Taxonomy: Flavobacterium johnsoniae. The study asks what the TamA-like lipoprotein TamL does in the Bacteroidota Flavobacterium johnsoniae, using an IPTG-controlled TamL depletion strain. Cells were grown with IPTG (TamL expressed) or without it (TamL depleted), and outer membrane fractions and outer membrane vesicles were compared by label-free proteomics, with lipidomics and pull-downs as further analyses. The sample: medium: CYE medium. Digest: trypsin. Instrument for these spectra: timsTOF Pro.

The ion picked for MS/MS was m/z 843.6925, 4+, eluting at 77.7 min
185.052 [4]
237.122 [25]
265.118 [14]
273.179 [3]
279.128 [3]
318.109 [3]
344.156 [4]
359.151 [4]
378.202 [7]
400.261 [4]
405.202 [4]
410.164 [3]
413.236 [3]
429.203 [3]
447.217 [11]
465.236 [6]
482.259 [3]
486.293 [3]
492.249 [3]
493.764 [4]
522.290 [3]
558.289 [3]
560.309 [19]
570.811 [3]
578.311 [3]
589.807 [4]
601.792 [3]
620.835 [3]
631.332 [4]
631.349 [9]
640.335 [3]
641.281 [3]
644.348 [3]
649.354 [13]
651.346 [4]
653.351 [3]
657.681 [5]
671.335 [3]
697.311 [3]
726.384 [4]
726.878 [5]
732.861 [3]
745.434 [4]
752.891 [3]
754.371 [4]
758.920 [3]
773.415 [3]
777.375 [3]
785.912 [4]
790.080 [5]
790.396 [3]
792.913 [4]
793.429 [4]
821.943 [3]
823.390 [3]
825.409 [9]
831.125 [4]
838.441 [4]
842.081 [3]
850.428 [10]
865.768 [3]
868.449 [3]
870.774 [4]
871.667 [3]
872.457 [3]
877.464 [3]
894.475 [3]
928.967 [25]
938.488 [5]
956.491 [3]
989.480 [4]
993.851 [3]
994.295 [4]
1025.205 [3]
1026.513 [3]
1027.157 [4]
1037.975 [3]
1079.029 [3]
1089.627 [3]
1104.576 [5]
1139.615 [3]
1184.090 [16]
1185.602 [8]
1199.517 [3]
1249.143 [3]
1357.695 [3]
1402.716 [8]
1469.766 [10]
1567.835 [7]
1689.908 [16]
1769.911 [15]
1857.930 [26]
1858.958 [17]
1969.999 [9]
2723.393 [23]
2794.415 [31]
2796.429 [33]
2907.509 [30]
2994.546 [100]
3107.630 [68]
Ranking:
- TYLSLALDKPANDISAMVIGGHGDTTMIPLTR (0.90)
Chemical formula: C147H243N39O47S2
Theoretical neutral mass: 3370.7265 Da
Explained intensity: 57%
Cleavages seen: 14 of 31
Protein match: Malate dehydrogenase (mdh, A5FHP3)
Organism: Flavobacterium johnsoniae
Order not fixed by the main ion series: T1-Y2, P10-N12, A16-M17, V18-H22, G23-R32
Ion assignments: 1104.576 (y10); 1567.835 (y15); 1769.911 (y17); 928.967 (y18++); 1969.999 (y19); 1184.090 (y23++); 870.774 (y25+++); 2723.393 (y26); 2794.415 (y27); 2907.509 (y28); 2994.546 (y29); 3107.630 (y30); 265.118 (b2); 378.202 (b3); 465.236 (b4); 578.311 (b5); 649.354 (b6); 877.464 (b8); 644.348 (b12++); 1402.716 (b13); 447.217 (b4-H2O); 560.309 (b5-H2O); 631.349 (b6-H2O); 792.913 (b15-H2O++); 237.122 (a2); 413.236 (internal-LALD)